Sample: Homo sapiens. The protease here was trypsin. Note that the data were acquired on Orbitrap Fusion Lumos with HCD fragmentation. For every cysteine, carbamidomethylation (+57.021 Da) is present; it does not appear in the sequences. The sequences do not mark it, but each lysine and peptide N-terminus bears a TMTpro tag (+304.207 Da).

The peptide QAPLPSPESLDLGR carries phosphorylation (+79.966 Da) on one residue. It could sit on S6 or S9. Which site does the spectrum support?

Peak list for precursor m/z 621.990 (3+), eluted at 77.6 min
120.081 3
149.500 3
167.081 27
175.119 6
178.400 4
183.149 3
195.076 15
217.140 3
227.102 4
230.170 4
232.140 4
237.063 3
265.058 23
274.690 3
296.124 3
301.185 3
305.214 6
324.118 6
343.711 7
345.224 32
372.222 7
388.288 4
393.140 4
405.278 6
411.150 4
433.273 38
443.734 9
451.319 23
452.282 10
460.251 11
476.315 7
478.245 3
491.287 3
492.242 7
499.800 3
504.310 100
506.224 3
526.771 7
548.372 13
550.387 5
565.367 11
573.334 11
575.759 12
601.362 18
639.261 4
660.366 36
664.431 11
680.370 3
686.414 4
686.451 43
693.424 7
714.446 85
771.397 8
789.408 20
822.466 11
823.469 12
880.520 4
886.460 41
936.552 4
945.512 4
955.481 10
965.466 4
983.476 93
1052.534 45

The modification is assigned to S6: QAPLPS(+79.97)PESLDLGR. ion(s): y6 at 660.366, y7 at 789.408 and y8 at 886.460 | fits: S6 | does not fit: S9.

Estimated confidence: 99%
Annotated peaks:
* 175.119 = y1
* 232.140 = y2
* 345.224 = y3
* 460.251 = y4
* 573.334 = y5
* 660.366 = y6
* 789.408 = y7
* 886.460 = y8
* 443.734 = y8(2+)
* 575.759 = y10(2+)
* 433.273 = b1
* 504.310 = b2
* 601.362 = b3
* 714.446 = b4
* 771.397 = y7-H2O
* 955.481 = y9-H3PO4
* 478.245 = y9-H3PO4(2+)
* 1052.534 = y10-H3PO4
* 526.771 = y10-H3PO4(2+)
* 880.520 = b6-H3PO4
* 405.278 = a1
* 476.315 = a2
* 686.451 = a4
* 227.102 = internal-PE
* 237.063 = internal-PS(+79.97)-CO
* 265.058 = internal-PS(+79.97)
* 305.214 = tag ion